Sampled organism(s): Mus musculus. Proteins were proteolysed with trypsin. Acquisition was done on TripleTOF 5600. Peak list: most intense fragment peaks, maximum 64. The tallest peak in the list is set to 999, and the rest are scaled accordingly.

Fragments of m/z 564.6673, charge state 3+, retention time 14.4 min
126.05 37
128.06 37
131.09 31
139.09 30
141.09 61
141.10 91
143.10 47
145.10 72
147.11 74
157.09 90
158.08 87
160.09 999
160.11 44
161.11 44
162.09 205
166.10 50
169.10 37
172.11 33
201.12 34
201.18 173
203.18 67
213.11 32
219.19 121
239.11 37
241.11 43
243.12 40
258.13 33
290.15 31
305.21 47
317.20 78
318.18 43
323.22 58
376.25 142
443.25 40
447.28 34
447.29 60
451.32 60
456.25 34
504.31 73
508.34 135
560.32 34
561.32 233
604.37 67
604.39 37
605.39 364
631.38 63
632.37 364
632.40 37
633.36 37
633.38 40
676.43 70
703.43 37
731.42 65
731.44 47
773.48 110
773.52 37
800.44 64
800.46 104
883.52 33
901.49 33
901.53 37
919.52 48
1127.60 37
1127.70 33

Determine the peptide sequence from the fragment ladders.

The 3+ precursor at m/z 564.6673 corresponds to a neutral mass of 1690.980 Da.

The y-ion series, read from the C-terminus, with a start of 19.018 (water plus a proton):
y1 451.32: +432.30 = K(+304.21)
y2 508.34: +57.02 = G
y3 605.39: +97.05 = P
y4 676.43: +71.04 = A
y5 773.48: +97.05 = P
Last y ion to MH+: 918.51 = a stretch that the mass alone does not identify

From a start of one proton (1.007), the b ions read from the N-terminal end:
b1 376.25: +375.24 = A with the terminal +304.21
b2 447.29: +71.04 = A
b3 504.31: +57.02 = G
b4 561.32: +57.01 = G
b5 632.37: +71.05 = A
b6 731.44: +99.07 = V
b8 919.52: +188.08 = a gap consistent with G + M, or S + T

Partial sequence: [iTRAQ8plex]-AAGGAV<188.08>PAPGK[iTRAQ8plex].

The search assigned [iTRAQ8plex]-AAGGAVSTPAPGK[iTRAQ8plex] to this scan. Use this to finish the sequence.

- ST: calculated 188.080, observed 188.08
Peptide mass: 1690.983 Da (calculated).

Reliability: confident
Fragment matches:
mz,ion
632.37,b5
605.39,y3
561.32,b4
376.25,b1
508.34,y2
773.48,y5
800.46,b7-H2O
504.31,b3
676.43,y4
447.29,b2
451.32,y1
919.52,b8
731.44,b6
901.49,b8-H2O